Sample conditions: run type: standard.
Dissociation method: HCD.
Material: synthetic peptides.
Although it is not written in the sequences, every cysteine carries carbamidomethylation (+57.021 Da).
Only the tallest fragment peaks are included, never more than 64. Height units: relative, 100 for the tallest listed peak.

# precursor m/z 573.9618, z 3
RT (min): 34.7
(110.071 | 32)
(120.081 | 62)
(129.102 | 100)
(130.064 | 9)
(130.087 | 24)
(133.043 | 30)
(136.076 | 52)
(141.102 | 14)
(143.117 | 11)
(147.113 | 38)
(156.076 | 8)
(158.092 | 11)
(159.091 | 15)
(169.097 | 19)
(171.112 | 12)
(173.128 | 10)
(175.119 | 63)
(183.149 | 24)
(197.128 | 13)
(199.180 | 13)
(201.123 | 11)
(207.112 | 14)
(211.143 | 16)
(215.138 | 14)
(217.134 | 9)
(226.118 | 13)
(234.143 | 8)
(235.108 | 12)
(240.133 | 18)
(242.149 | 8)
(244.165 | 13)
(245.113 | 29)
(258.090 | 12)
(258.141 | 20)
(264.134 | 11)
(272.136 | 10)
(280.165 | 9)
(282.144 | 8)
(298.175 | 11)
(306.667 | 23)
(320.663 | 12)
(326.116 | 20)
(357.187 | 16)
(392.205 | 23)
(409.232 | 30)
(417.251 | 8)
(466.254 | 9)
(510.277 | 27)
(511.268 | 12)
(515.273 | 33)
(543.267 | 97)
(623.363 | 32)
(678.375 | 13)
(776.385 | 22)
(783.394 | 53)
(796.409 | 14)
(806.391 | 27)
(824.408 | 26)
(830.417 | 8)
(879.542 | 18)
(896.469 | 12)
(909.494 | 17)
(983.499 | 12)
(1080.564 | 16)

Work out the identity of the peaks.
| m/z | ion |
|---|---|
| 175.119 | y1 |
| 409.232 | y3 |
| 510.277 | y4 |
| 623.363 | y5 |
| 783.394 | y6 |
| 392.205 | y6++ |
| 896.469 | y7 |
| 983.499 | y8 |
| 1080.564 | y9 |
| 357.187 | b3 |
| 543.267 | b4 |
| 272.136 | b4++ |
| 320.663 | b5++ |
| 824.408 | b7 |
| 158.092 | y1-NH3 |
| 806.391 | b7-H2O |
| 515.273 | a4 |
| 796.409 | a7 |
| 264.134 | int. PPS-H2O |
| 280.165 | int. PSI-H2O |
| 282.144 | int. PPS |
| 298.175 | int. PSI |
| 110.071 | imm. H |
| 133.043 | imm. C(cam) |
| 159.091 | imm. W |

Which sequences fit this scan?
REAWPPSICLTPHR
How sure: 0.99